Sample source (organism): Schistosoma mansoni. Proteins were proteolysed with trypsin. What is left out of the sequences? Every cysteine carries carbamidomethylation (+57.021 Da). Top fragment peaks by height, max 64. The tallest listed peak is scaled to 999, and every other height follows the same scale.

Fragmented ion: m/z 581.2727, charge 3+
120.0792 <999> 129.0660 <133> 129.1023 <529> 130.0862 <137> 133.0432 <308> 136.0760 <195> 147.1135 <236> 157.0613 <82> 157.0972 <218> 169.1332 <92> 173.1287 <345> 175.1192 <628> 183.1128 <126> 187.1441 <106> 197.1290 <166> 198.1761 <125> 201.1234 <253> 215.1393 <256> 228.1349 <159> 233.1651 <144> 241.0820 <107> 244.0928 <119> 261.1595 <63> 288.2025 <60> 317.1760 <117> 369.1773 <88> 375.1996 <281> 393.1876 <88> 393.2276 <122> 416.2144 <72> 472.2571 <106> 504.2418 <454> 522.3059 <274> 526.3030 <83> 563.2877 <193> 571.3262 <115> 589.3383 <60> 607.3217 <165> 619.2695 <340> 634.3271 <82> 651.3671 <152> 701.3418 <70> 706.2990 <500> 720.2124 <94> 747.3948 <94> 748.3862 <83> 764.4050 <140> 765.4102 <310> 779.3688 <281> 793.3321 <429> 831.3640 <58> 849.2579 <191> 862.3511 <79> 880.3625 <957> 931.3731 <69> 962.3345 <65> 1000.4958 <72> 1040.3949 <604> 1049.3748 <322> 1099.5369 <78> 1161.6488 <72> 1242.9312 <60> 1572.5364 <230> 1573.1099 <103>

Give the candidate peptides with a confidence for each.
* VGAFTLLCSSSDEAER | firm

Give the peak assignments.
{"y1": 175.1192, "y4": 504.2418, "y5": 619.2695, "y6": 706.2990, "y7": 793.3321, "y8": 880.3625, "y9": 1040.3949, "b2": 157.0972, "b3": 228.1349, "b4": 375.1996, "b6": 589.3383, "y8-H2O": 862.3511, "b6-H2O": 571.3262, "a2": 129.1023, "internal GA": 129.0660, "internal TL-CO": 187.1441, "internal TL-H2O": 197.1290, "internal TL": 215.1393, "imm. F": 120.0792, "imm. C(cam)": 133.0432}